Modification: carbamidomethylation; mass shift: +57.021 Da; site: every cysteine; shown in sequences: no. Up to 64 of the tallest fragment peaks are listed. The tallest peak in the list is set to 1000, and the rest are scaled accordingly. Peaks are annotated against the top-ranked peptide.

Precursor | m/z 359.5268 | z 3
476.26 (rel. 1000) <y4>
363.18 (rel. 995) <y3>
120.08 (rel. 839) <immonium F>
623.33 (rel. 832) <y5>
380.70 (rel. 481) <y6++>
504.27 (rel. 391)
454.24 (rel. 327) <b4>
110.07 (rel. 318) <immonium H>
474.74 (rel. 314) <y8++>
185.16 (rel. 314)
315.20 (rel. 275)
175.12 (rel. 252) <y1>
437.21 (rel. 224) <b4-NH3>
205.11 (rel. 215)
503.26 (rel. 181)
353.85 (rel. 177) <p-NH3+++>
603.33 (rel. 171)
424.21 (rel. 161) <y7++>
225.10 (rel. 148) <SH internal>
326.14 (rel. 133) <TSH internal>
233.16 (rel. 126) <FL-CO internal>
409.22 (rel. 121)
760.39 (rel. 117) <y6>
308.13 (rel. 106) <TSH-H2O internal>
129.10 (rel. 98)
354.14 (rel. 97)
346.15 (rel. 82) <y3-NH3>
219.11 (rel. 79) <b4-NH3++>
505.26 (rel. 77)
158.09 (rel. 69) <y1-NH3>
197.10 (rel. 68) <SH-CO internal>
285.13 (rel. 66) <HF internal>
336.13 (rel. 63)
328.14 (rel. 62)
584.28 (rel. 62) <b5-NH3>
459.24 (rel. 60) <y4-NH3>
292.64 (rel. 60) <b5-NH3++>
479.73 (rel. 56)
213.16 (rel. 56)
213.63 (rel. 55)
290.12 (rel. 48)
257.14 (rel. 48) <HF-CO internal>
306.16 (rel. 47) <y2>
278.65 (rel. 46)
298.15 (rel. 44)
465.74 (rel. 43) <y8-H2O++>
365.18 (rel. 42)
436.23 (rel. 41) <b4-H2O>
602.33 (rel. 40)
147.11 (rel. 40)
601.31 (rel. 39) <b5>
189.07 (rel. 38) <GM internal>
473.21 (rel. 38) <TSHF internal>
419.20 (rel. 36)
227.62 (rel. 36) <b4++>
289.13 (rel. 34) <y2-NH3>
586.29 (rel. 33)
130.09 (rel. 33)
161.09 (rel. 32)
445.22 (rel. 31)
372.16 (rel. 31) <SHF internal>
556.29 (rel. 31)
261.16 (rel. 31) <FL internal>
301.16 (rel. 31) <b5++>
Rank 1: KTSHFLGMR
Chance of being right: 99%
Could also be: n/a
Mods: none
Molecular formula: C47H77N15O12S
Calculated monoisotopic mass: 1075.5597 Da
Mass error: -1.0 ppm
Explained intensity: 74%
Organism: Homo sapiens
Precursor neutral mass: 1075.559 Da

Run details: The sample was prepared from Homo sapiens. Proteins were digested with trypsin. Precursor fragmentation: HCD.